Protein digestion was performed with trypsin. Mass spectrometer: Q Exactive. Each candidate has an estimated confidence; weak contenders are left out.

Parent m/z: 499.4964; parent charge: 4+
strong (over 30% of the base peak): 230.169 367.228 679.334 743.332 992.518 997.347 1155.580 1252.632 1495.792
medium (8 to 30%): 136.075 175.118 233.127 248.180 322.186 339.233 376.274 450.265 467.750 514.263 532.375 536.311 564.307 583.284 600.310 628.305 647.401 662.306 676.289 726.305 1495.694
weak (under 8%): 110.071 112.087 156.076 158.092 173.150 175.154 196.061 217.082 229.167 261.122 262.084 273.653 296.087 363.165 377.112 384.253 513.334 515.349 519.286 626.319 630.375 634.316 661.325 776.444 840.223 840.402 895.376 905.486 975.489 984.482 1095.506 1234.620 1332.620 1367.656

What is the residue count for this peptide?
Peptide length = 12 residues.

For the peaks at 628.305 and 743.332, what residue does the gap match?
Peak-to-peak difference 115.027; matches aspartate (D), residue mass 115.027.

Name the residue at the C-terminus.
Lysine (K).

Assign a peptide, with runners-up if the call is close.
(tmt)-HM(ox)NDPYSEEDRK(tmt) (high)

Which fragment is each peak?
376.27 -> y1 | 532.38 -> y2 | 647.40 -> y3 | 776.44 -> y4 | 905.49 -> y5 | 992.52 -> y6 | 1155.58 -> y7 | 1252.63 -> y8 | 1367.66 -> y9 | 367.23 -> b1 | 514.26 -> b2 | 628.31 -> b3 | 743.33 -> b4 | 515.35 -> y2-NH3 | 630.38 -> y3-NH3 | 975.49 -> y6-NH3 | 1234.62 -> y8-H2O | 450.27 -> b2-CH4SO | 564.31 -> b3-CH4SO | 679.33 -> b4-CH4SO | 726.31 -> b4-NH3 | 363.17 -> b4-H2O++ | 339.23 -> a1 | 600.31 -> a3 | 217.08 -> internal SE | 233.13 -> internal PY-CO | 261.12 -> internal PY | 262.08 -> internal M(ox)N | 377.11 -> internal M(ox)ND | 110.07 -> Imm-H | 112.09 -> Imm-R-NH3 | 136.08 -> Imm-Y | 230.17 -> tag ion

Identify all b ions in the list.
b1, b2, b3 and b4.

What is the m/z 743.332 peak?
mz=743.332; ion=b4; description=the first 4 residues (HMND), charge 1+

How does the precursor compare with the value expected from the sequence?
The error is -0.2 ppm, given a calculated m/z of 499.4965.

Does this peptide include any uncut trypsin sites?
Total missed: 1 (after R11).